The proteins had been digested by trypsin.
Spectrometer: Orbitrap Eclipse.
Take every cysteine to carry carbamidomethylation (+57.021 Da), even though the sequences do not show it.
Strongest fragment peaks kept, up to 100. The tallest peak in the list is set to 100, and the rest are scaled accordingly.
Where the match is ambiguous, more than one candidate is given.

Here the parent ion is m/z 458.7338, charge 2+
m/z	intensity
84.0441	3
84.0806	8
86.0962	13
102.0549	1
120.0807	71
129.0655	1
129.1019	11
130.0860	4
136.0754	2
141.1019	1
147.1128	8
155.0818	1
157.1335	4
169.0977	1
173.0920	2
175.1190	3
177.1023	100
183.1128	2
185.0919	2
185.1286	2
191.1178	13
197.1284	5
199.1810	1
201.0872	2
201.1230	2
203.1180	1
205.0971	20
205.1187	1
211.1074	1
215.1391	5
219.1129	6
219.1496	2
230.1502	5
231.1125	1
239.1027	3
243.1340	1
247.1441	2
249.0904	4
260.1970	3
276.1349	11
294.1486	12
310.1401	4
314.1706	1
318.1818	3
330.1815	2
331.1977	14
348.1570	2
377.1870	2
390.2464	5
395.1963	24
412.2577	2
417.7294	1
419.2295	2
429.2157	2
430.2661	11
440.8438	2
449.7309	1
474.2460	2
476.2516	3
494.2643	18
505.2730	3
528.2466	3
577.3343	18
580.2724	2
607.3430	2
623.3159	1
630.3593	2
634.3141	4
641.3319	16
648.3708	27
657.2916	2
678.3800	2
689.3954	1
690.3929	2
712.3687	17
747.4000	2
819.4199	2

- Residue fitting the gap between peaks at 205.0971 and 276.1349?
  The step is 71.0378; alanine (A) has residue mass 71.0371 and matches it.

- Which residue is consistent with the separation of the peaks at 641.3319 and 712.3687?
  Gap of 71.0368 observed, consistent with residue mass 71.0371 for alanine (A).

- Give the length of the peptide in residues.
  Residue count: 8.

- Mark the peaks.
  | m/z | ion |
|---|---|
| 84.0806 | imm K-NH3 |
| 120.0807 | imm F |
| 129.1019 | y1-H2O |
| 130.0860 | y1-NH3 |
| 147.1128 | y1 |
| 177.1023 | a2 |
| 183.1128 | VT-H2O internal |
| 191.1178 | FA-CO internal |
| 201.1230 | VT internal |
| 205.0971 | b2 |
| 219.1129 | FA internal |
| 219.1496 | FV-CO internal |
| 230.1502 | y2-CH4SO |
| 247.1441 | FV internal |
| 249.0904 | TM(+15.99) internal |
| 276.1349 | b3 |
| 294.1486 | y2 |
| 318.1818 | AFV internal |
| 331.1977 | y3-CH4SO |
| 348.1570 | VTM(+15.99) internal |
| 377.1870 | y3-H2O |
| 395.1963 | y3 |
| 419.2295 | AFVT internal |
| 430.2661 | y4-CH4SO |
| 449.7309 | parent-H2O(2+) |
| 476.2516 | y4-H2O |
| 494.2643 | y4 |
| 577.3343 | y5-CH4SO |
| 623.3159 | b6 |
| 641.3319 | y5 |
| 648.3708 | y6-CH4SO |
| 712.3687 | y6 |

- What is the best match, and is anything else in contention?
  GFAFVTM(+15.99)K
Confidence in the match: 0.99

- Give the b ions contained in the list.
  b2, b3 and b6.